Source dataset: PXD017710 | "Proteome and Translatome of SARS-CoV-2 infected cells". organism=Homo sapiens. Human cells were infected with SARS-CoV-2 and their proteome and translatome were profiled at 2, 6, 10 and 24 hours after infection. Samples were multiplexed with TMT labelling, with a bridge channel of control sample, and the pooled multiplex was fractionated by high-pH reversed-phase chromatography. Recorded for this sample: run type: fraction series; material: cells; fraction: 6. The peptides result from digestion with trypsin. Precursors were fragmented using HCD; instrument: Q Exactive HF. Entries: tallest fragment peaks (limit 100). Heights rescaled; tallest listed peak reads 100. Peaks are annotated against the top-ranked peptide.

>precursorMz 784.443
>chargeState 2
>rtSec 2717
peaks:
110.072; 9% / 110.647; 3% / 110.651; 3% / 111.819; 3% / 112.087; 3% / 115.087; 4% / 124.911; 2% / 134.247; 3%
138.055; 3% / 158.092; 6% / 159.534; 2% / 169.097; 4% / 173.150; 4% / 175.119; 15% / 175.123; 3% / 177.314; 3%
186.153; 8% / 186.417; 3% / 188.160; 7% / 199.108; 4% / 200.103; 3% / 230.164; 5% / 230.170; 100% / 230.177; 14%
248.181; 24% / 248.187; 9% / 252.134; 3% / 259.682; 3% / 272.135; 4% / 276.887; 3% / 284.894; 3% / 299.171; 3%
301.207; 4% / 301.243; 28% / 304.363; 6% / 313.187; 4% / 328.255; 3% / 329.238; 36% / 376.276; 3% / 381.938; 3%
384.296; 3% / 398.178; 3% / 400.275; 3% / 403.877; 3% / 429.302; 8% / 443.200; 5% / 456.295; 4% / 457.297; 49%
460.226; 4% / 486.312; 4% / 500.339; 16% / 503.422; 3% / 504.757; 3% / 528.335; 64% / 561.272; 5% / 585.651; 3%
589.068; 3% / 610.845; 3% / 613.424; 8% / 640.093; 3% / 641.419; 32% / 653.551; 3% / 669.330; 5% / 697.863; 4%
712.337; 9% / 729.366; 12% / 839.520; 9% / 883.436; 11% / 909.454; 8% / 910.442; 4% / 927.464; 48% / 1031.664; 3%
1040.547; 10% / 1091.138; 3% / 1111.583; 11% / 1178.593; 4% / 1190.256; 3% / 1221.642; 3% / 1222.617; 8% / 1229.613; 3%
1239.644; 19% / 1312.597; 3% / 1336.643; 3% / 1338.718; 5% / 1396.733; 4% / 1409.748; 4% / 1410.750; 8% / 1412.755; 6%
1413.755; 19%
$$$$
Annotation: 175.119 is y(1) +R, 460.226 is y(4) +NGN, 561.272 is y(5) +T, 729.366 is y(7) +PA, 927.464 is y(9) +PT, 1040.547 is y(10) +L, 1111.583 is y(11) +A, 1239.644 is y(12) +Q, 329.238 is b(1) +[TMT6plex]-V, 457.297 is b(2) +Q, 528.335 is b(3) +A, 641.419 is b(4) +L, 839.520 is b(6) +PT, 158.092 is y(1)-NH3, 272.135 is y(2)-NH3, 443.200 is y(4)-NH3, 712.337 is y(7)-NH3, 909.454 is y(9)-H2O, 910.442 is y(9)-NH3, 1221.642 is y(12)-H2O, 1222.617 is y(12)-NH3, 301.243 is a(1), 429.302 is a(2), 500.339 is a(3), 613.424 is a(4), 169.097 is PA internal, 199.108 is PT internal, 200.103 is QA internal, 313.187 is QAL internal, 112.087 is immonium R-NH3, 230.170 is cleaved tag
Assignment: [TMT6plex]-VQALPTPATNGNR, probability 0.99
Modifications: a TMT 6/10/11-plex tag on the N-terminus | Chemical formula: C64[13C]4H115N20[15N]O21 | Intensity explained: 67% | Backbone bonds with an ion: 8 of 12 | Species: Homo sapiens | Order taken from the database: P5-T6, P7-A8, N10-N12